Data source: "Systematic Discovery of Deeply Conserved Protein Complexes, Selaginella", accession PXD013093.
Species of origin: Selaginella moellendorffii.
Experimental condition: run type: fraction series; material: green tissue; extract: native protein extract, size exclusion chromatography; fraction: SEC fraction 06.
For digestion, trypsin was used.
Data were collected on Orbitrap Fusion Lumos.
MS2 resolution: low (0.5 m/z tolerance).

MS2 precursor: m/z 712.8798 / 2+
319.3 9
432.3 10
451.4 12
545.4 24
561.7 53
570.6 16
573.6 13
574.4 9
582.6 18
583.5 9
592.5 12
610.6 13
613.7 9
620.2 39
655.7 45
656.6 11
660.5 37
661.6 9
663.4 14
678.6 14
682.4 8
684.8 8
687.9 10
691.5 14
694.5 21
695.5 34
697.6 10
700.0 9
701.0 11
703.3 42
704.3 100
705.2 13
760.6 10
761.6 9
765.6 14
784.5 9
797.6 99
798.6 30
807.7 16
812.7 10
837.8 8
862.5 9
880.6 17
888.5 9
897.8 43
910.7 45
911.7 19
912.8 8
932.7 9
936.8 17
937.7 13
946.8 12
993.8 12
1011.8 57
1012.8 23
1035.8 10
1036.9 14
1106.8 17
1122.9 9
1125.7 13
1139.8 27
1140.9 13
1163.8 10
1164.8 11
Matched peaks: {"319.3": "y(3)", "545.4": "y(5)", "660.5": "y(6)", "797.6": "y(7)", "910.7": "y(8)", "1011.8": "y(9)", "1139.8": "y(10)", "570.6": "y(10)²⁺", "620.2": "y(11)²⁺", "655.7": "y(12)²⁺", "765.6": "b(7)", "880.6": "b(8)", "1106.8": "b(10)", "610.6": "b(6)-H2O", "862.5": "b(8)-H2O", "993.8": "b(9) or y(9)-H2O", "704.3": "parent-H2O²⁺", "661.6": "y(6)+i", "798.6": "y(7)+i", "911.7": "y(8)+i", "1012.8": "y(9)+i", "1140.9": "y(10)+i"}
Match: DAVQTLHDLLSGR (99%)
Elemental formula: C60H101N19O21; Monoisotopic mass: 1423.7419 Da; Error: +2.2 ppm; Matched intensity: 53%; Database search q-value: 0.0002; Precursor neutral mass: 1423.745 Da; Order taken from the database: S11-R13